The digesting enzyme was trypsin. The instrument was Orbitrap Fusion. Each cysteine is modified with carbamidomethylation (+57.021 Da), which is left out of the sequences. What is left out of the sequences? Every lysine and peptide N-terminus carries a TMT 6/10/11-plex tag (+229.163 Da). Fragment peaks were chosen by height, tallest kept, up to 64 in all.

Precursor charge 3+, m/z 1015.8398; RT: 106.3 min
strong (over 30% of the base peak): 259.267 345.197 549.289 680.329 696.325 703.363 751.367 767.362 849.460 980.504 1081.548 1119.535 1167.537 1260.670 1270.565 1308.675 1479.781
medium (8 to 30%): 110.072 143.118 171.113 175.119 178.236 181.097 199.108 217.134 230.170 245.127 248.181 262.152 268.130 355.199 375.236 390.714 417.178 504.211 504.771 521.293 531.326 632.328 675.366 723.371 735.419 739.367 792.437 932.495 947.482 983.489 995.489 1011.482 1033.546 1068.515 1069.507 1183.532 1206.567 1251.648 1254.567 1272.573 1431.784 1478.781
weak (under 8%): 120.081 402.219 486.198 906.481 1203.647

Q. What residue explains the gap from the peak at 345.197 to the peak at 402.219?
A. Delta = 57.022; match: glycine (G) (residue mass 57.021).

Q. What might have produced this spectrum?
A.
- DGFM(+15.99)APFGDSPTVGIGGITMGGGFGVLSR: very strong

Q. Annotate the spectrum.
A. 849.460 (y(9)), 767.362 (b(5)), 1308.675 (y(14)), 696.325 (b(4)), 1081.548 (y(11)), 549.289 (b(3)), 1270.565 (b(10)), 1119.535 (b(9)-CH4SO), 703.363 (b(5)-CH4SO), 980.504 (y(10)), 345.197 (b(1)), 181.097 (int(PT-H2O)), 417.178 (int(PFGD)), 1183.532 (b(9)), 521.293 (a(3)), 1011.482 (b(7)), 175.119 (y(1)), 792.437 (y(8)), 262.152 (y(2)), 531.326 (y(5)), 230.170 (intact tag), 739.367 (a(5)), 632.328 (b(4)-CH4SO), 375.236 (y(3)), 504.211 (int(PFGDS)), 1251.648 (y(13)), 735.419 (y(7)), 199.108 (int(PT)), 245.127 (y(2)-NH3), 171.113 (int(GI)), 1478.781 (y(16)), 947.482 (b(7)-CH4SO), 355.199 (int(PTVG)), 143.118 (int(GI-CO)), 1206.567 (b(10)-CH4SO), 983.489 (a(7)), 402.219 (b(2)), 120.081 (imm(F))

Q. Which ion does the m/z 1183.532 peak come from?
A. Identity of m/z 1183.532: b(9) - the first 9 residues (DGFMAPFGD), charge 1+.

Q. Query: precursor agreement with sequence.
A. We calculate m/z 1015.8386, so the error is +1.2 ppm.

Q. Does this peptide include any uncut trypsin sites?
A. Zero missed sites.

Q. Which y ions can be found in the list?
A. y1, y2, y3, y5, y7, y8, y9, y10, y11, y13, y14 and y16.